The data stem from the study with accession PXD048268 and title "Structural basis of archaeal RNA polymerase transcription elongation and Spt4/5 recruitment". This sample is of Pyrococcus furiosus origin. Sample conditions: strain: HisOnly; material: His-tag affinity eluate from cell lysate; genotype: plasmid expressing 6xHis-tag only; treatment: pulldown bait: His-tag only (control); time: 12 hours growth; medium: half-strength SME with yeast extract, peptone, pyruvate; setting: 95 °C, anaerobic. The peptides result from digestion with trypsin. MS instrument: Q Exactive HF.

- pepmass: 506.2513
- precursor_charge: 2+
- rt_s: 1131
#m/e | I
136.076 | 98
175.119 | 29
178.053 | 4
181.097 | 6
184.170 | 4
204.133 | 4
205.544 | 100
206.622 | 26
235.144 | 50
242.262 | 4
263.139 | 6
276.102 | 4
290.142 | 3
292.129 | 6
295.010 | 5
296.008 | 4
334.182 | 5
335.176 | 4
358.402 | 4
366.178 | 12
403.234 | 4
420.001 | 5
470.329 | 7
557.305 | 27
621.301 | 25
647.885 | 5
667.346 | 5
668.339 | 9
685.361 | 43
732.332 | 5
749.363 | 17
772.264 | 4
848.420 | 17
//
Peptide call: VYQAM[+15.9949]LDR, probability 99%
Molecular formula: C43H70N12O14S
Mass error: +2.5 ppm
Bonds covered: 5 of 7
Species: Pyrococcus furiosus
Observed mass: 1010.488 Da
Peak identities:
136.076: imm. Y
235.144: a2
685.361: y6-CH4SO
175.119: y1
557.305: y5-CH4SO
621.301: y5
749.363: y6
366.178: y6-H2O²⁺
263.139: b2
292.129: int. YQ
732.332: y6-NH3
403.234: y3
290.142: y2